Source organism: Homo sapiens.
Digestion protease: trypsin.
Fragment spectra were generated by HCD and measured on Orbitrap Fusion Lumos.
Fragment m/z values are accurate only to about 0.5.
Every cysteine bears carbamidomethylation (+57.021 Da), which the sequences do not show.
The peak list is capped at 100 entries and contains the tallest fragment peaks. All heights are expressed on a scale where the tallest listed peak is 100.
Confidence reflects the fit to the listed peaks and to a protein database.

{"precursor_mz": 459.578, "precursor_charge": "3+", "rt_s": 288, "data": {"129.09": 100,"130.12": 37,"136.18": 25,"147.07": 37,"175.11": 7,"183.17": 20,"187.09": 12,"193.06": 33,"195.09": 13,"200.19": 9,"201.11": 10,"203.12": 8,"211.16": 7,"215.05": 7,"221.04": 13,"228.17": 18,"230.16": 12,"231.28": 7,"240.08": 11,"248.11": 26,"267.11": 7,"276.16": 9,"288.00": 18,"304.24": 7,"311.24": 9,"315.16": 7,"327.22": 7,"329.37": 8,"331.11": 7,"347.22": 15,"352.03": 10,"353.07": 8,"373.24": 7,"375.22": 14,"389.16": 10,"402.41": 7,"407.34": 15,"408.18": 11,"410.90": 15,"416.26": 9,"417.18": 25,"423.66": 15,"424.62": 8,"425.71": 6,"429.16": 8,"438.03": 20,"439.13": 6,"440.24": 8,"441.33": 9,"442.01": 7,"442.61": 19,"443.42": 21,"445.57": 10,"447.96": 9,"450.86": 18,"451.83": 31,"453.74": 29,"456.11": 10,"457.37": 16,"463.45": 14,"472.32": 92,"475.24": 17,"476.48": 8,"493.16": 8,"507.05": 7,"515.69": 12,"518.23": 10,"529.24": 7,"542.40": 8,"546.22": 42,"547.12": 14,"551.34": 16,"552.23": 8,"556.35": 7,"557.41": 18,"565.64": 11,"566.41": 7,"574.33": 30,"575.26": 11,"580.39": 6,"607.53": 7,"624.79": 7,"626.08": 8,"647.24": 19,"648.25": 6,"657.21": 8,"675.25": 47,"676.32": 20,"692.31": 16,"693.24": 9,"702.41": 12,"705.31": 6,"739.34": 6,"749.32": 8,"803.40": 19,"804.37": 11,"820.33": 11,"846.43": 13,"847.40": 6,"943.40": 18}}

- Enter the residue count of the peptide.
  Its length is 11 residues.

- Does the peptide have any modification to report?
  The answer is no.

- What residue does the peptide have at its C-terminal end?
  Lysine, i.e. K.

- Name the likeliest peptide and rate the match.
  {"RMEEEKVQVTK": "99%"}

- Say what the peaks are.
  {"129.09": "a1 or y1-H2O", "147.07": "y1", "230.16": "y2-H2O", "248.11": "y2", "288.00": "y5(2+) or b2", "347.22": "y3", "389.16": "a3", "402.41": "b6(2+)", "416.26": "y7(2+)", "417.18": "b3", "451.83": "b7(2+)", "453.74": "precursor-H2O(3+)", "475.24": "y4", "515.69": "b8(2+)", "518.23": "a4", "529.24": "b4-NH3", "546.22": "b4", "547.12": "b4+i", "574.33": "y5", "575.26": "y5+i", "657.21": "b5-H2O", "675.25": "b5", "676.32": "b5+i", "702.41": "y6", "803.40": "b6", "804.37": "b6+i"}

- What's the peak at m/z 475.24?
  m/z 475.24: y4, the last 4 residues (QVTK), charge 1+.

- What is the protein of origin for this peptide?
  Titin (TTN, Q8WZ42), residues 10122 to 10132.

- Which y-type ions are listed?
  y1, y2, y3, y4, y5, y6 and y7.